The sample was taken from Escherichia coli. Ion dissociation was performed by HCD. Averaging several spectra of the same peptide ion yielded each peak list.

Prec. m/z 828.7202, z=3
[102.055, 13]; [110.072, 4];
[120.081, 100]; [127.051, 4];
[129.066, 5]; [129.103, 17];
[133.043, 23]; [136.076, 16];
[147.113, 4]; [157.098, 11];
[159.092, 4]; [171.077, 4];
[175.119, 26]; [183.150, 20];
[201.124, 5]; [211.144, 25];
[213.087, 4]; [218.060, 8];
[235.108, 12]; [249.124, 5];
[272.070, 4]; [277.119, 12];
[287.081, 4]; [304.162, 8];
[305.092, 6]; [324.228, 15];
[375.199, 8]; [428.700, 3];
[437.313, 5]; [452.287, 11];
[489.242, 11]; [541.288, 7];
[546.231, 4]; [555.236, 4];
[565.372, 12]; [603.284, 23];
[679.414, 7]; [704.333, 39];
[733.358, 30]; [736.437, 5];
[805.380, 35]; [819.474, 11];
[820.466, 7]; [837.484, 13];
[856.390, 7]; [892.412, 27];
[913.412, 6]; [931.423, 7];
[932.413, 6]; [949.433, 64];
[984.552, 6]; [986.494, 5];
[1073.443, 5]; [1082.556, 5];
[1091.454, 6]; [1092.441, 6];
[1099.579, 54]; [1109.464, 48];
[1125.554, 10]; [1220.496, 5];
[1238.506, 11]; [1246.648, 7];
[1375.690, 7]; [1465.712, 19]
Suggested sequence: IPLLQNGTFDFEC[+57.0215]GSTTNNAER
Match confidence: secure, 99%
PTMs: carbamidomethylation on C13
Elemental formula: C105H162N30O38S
Calculated monoisotopic mass: 2483.1387 Da
Matched intensity: 80%
Bonds covered: 20 of 21
Residues whose order the peaks leave open: I1-P2
Explained peaks:
[102.055, 13] = imm E; [110.072, 4] = n/a;
[120.081, 100] = imm F; [127.051, 4] = n/a;
[129.066, 5] = n/a; [129.103, 17] = n/a;
[133.043, 23] = imm C(cam); [136.076, 16] = n/a;
[147.113, 4] = n/a; [157.098, 11] = n/a;
[159.092, 4] = n/a; [171.077, 4] = n/a;
[175.119, 26] = y1+; [183.150, 20] = a2+;
[201.124, 5] = n/a; [211.144, 25] = b2+;
[213.087, 4] = n/a; [218.060, 8] = internal-C[+57.0215]G;
[235.108, 12] = n/a; [249.124, 5] = internal-TF;
[272.070, 4] = n/a; [277.119, 12] = internal-FE;
[287.081, 4] = internal-C[+57.0215]GS-H2O; [304.162, 8] = y2+;
[305.092, 6] = internal-C[+57.0215]GS; [324.228, 15] = b3+;
[375.199, 8] = y3+; [428.700, 3] = n/a;
[437.313, 5] = b4+; [452.287, 11] = internal-PLLQ;
[489.242, 11] = y4+; [541.288, 7] = n/a;
[546.231, 4] = y10-H2O++; [555.236, 4] = y10++;
[565.372, 12] = b5+; [603.284, 23] = y5+;
[679.414, 7] = b6+; [704.333, 39] = y6+;
[733.358, 30] = n/a; [736.437, 5] = b7+;
[805.380, 35] = y7+; [819.474, 11] = b8-H2O+;
[820.466, 7] = b8-H2O+ M+1; [837.484, 13] = b8+;
[856.390, 7] = n/a; [892.412, 27] = y8+;
[913.412, 6] = n/a; [931.423, 7] = y9-H2O+;
[932.413, 6] = y9-NH3+; [949.433, 64] = y9+;
[984.552, 6] = b9+; [986.494, 5] = n/a;
[1073.443, 5] = n/a; [1082.556, 5] = b10-NH3+;
[1091.454, 6] = y10-H2O+; [1092.441, 6] = y10-NH3+;
[1099.579, 54] = b10+; [1109.464, 48] = y10+;
[1125.554, 10] = n/a; [1220.496, 5] = y11-H2O+;
[1238.506, 11] = y11+; [1246.648, 7] = b11+;
[1375.690, 7] = b12+; [1465.712, 19] = n/a